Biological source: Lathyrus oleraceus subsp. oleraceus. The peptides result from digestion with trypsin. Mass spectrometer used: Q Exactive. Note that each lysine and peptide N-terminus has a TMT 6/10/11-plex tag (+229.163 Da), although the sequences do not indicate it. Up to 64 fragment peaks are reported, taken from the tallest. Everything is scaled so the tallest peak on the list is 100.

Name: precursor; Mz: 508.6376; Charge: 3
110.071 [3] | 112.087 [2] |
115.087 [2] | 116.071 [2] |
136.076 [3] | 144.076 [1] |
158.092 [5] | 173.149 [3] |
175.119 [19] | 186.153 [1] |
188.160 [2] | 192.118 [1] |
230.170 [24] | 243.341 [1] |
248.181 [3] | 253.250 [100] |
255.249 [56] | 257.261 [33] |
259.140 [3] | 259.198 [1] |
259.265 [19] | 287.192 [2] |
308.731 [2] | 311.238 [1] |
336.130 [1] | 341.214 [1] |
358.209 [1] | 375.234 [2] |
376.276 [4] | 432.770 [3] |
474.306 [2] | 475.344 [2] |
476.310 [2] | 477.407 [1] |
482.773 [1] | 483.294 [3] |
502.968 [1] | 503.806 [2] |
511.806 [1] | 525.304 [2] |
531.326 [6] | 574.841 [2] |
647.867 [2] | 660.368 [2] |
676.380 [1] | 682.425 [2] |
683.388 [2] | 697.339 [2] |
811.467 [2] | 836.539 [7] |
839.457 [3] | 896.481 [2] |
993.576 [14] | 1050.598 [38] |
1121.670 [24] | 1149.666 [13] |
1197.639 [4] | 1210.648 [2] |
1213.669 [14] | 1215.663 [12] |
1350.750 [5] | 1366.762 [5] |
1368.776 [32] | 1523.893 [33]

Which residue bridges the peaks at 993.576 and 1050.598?
The separation is 57.022, consistent with glycine (G) at residue mass 57.021.

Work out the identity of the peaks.
| m/z | ion |
|---|---|
| 112.087 | Imm-R-NH3 |
| 136.076 | Imm-Y |
| 158.092 | y1-NH3+ |
| 175.119 | y1+ |
| 230.170 | tag ion |
| 259.140 | y2-NH3+ |
| 259.198 | a1+ |
| 287.192 | b1+ |
| 358.209 | y3-NH3+ |
| 375.234 | y3+ |
| 432.770 | b4++ |
| 474.306 | y4+ |
| 531.326 | y5+ |
| 660.368 | y6+ |
| 993.576 | b5+ |
| 1050.598 | b6+ |
| 1121.670 | a7+ |
| 1149.666 | b7+ |
| 1523.893 | precursor+ |

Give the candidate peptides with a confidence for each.
GKGYEGVVTR - 0.99

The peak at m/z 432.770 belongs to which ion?
m/z 432.770 corresponds to b4++, i.e. the first 4 residues (GKGY), charge 2+.

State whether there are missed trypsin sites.
Uncut after K2; total 1.

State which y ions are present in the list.
y1, y3, y4, y5 and y6.

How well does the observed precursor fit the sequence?
That is an error of +2.4 ppm, since the calculated m/z is 508.6364.